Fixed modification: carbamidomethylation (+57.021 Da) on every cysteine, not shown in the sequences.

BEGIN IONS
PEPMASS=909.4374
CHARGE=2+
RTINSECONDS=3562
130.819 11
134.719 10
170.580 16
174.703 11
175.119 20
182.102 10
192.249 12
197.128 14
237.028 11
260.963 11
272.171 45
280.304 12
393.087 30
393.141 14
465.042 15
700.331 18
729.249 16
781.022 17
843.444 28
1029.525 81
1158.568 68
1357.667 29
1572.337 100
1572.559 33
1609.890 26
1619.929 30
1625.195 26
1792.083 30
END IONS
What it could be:
* LAEM[Oxidation]AQEWALQCVPR (strong)
Modified residues: oxidation on M4
Formula: C78H124N22O24S2
Calculated monoisotopic mass: 1816.8600 Da
Error: +0.1 ppm
Explained intensity: 36%
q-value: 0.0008
Protein match: DIF_9 (Q1WMM8)
Protein positions: 67-81
Protein's organism: Schistosoma mansoni
Measured neutral mass: 1816.860 Da
Interpreted peaks:
y1 +R 175.119
y2 +P 272.171
y7 843.444
y8 +W 1029.525
y9 +E 1158.568
y11 +AQ 1357.667

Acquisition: The sample was prepared from Schistosoma mansoni. Sample details: material: esophageal fragment of adult worm; time: adult, 45 days after mouse infection. Digest: trypsin. MS instrument: Q Exactive HF.